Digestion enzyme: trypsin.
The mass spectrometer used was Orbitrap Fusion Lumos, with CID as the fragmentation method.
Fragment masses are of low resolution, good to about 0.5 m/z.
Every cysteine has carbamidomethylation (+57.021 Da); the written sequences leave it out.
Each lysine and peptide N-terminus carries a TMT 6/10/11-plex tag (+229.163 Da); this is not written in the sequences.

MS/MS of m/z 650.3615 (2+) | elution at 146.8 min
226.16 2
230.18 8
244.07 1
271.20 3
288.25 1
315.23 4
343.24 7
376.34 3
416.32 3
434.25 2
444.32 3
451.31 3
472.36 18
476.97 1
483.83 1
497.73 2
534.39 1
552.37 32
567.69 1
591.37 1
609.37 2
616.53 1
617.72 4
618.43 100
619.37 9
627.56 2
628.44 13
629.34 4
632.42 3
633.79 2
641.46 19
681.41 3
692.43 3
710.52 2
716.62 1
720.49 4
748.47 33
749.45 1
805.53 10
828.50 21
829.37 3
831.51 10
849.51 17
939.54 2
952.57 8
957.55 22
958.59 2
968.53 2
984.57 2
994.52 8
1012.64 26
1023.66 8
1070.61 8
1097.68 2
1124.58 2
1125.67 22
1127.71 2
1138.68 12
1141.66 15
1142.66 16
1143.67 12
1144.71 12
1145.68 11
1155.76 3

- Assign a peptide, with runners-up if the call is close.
  LEFETYLR (prob. 99%)

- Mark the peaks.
  288.25 (y2); 451.31 (y3); 552.37 (y4); 681.41 (y5); 828.50 (y6); 957.55 (y7); 343.24 (b1); 472.36 (b2); 748.47 (b4); 849.51 (b5); 1012.64 (b6); 1125.67 (b7); 271.20 (y2-NH3); 434.25 (y3-NH3); 534.39 (y4-H2O); 939.54 (y7-H2O); 831.51 (b5-H2O); 994.52 (b6-H2O); 315.23 (a1); 444.32 (a2); 720.49 (a4); 641.46 (prec-H2O^2); 749.45 (b4 M+1); 829.37 (y6 M+1); 958.59 (y7 M+1)

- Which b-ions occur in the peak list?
  b1, b2, b4, b5, b6 and b7.

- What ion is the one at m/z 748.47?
  The peak at m/z 748.47 is b4: the first 4 residues (LEFE), charge 1+.

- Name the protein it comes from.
  DNA repair protein complementing XP-C cells (XPC, Q01831), residues 184 to 191.

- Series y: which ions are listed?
  y2, y3, y4, y5, y6 and y7.